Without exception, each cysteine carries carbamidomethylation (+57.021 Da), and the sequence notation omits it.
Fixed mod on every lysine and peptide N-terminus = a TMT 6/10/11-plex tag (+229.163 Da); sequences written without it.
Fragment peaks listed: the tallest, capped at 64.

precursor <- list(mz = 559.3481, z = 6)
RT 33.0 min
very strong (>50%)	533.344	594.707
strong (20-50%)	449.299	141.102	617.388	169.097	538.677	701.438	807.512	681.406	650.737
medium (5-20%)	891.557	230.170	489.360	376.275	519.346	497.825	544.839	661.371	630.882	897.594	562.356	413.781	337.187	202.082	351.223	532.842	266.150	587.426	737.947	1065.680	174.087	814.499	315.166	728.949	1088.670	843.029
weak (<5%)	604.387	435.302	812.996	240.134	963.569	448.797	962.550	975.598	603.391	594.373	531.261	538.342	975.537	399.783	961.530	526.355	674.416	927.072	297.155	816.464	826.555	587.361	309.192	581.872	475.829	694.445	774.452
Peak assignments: y1 +K (376.275), y5 (1088.670), y5 2+ (544.839), y8 2+ +PAK (807.512), y8 3+ (538.677), y9 2+ +A (843.029), y9 3+ (562.356), y10 2+ +P (891.557), y10 3+ (594.707), y11 2+ +A (927.072), y12 2+ +P (975.598), y12 3+ (650.737), y13 3+ +A (674.416), b1 +K (587.426), b4 +PAA (826.555), b4 2+ (413.781), b5 +A (897.594), b5 2+ (449.299), b6 2+ +P (497.825), b7 +A (1065.680), b7 2+ (533.344), b8 2+ +P (581.872), b9 2+ +A (617.388), b11 2+ +PA (701.438), int PA-CO (141.102), int PA (169.097), int PAA (240.134), int PAP (266.150), int APAP (337.187), int PAK (526.355), int PAPAK (694.445), tag ion (230.170)
Candidates, best first:
- KPAAAPAPAPAPAPAPAKPKEEK: 0.99
Modifications: only the fixed ones
Share of listed intensity explained: 75%
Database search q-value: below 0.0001
Observed mass: 3350.045 Da
Residues whose order the peaks leave open: P2-A4, P16-K18, P19-E22

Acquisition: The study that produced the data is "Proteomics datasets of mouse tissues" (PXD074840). Taxonomy: Mus musculus. Sample conditions: strain: C57BL/6N; sex: male and female mixed in TMT set. Cleaved with trypsin. Peptides were fragmented with HCD and the spectra were recorded on Orbitrap Exploris 240.